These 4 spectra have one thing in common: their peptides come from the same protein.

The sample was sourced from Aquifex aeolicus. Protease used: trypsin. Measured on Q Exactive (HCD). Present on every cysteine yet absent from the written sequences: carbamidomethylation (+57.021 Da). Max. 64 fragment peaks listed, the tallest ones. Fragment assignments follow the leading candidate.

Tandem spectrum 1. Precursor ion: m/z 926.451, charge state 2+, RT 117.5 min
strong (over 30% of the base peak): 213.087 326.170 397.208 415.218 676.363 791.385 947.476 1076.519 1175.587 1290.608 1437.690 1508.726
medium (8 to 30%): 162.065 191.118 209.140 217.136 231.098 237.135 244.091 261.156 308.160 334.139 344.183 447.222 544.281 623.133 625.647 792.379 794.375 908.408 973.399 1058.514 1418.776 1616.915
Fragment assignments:
ion	m/z
y12	1290.61
y9	947.48
b3-H2O	326.17
y10	1076.52
y13	1437.69
b4-H2O	397.21
y11	1175.59
y7	791.39
b4	415.22
y6	676.36
y14	1508.73
b2-H2O	213.09
y2	261.16
b3	344.18
internal-AFD	334.14
y10-H2O	1058.51
internal-LAFD	447.22
b2	231.10
b5-H2O	544.28
internal-DQ	244.09
Call: ETLAFDVEGVDQSSINK
Estimated confidence: very high

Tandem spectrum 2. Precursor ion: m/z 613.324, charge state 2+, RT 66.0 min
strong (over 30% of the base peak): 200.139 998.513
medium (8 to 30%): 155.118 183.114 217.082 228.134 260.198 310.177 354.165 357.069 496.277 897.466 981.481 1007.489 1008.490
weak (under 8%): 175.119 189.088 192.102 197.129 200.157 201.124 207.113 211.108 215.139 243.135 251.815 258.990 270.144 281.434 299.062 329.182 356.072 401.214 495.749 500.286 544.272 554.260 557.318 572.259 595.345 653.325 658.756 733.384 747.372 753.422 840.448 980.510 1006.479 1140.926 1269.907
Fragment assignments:
ion	m/z
a2	200.14
y10	998.51
y9	897.47
b2	228.13
y4	496.28
internal-SI-H2O	183.11
y10-NH3	981.48
y2	310.18
y10-H2O	980.51
internal-SI	201.12
y8	840.45
internal-IT	215.14
b3	329.18
y7	753.42
internal-IT-H2O	197.13
b2-NH3	211.11
Call: NITGSGSISVYK
Estimated confidence: very high

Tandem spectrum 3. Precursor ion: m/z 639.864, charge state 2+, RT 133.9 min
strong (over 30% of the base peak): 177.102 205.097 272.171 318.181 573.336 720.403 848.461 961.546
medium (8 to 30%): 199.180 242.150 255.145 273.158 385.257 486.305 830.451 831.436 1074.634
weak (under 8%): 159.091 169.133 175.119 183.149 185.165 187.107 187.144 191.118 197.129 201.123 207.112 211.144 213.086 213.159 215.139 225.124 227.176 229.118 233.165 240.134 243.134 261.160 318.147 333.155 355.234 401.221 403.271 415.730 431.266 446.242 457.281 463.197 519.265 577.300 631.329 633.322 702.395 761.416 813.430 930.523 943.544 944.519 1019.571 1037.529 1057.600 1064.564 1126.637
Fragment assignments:
ion	m/z
y7	848.46
y6	720.40
y8	961.55
b3	318.18
b2	205.10
y5	573.34
a2	177.10
y2	272.17
y7-NH3	831.44
internal-LL-CO	199.18
internal-LQ	242.15
y9	1074.63
y2-NH3	255.15
y4	486.31
y7-H2O	830.45
y3	385.26
y1	175.12
internal-LL	227.18
y7-H2O^2	415.73
internal-TL	215.14
b4	431.27
internal-LLQ	355.23
y6-H2O	702.40
a4	403.27
internal-FL	261.16
internal-FL-CO	233.17
y8-NH3	944.52
internal-TL-H2O	197.13
y9-NH3	1057.60
internal-LP-CO	183.15
internal-TL-CO	187.14
y8-H2O	943.54
internal-LP	211.14
Call: GFLLQFSTLPR
Estimated confidence: very high

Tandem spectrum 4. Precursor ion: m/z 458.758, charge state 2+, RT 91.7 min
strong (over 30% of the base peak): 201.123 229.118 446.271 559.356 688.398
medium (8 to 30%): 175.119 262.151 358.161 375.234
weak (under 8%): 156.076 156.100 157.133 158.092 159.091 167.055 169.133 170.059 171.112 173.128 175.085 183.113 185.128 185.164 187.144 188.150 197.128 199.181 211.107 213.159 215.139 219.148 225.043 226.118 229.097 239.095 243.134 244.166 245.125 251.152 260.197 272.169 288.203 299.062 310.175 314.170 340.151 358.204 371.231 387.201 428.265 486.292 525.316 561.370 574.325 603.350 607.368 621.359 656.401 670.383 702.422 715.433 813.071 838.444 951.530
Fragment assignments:
ion	m/z
a2	201.12
y6	688.40
y4	446.27
y5	559.36
b2	229.12
y1	175.12
y3	375.23
b3	358.16
y2	262.15
internal-LE-CO	215.14
y6-H2O	670.38
internal-LE	243.13
y2-NH3	245.13
internal-IA	185.13
y3-NH3	358.20
internal-IA-CO	157.13
b3-H2O	340.15
internal-EIA	314.17
y4-H2O	428.27
y1-NH3	158.09
b2-H2O	211.11
Call: DLEIALSR
Estimated confidence: very high

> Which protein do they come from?
Type II/III secretion system secretin-like domain-containing protein (aq_585, O66850).

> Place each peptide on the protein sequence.
NITGSGSISVYK (25-36), GFLLQFSTLPR (135-145), ETLAFDVEGVDQSSINK (213-229), DLEIALSR (309-316).

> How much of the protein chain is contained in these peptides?
7% of the sequence (48 out of 705 residues).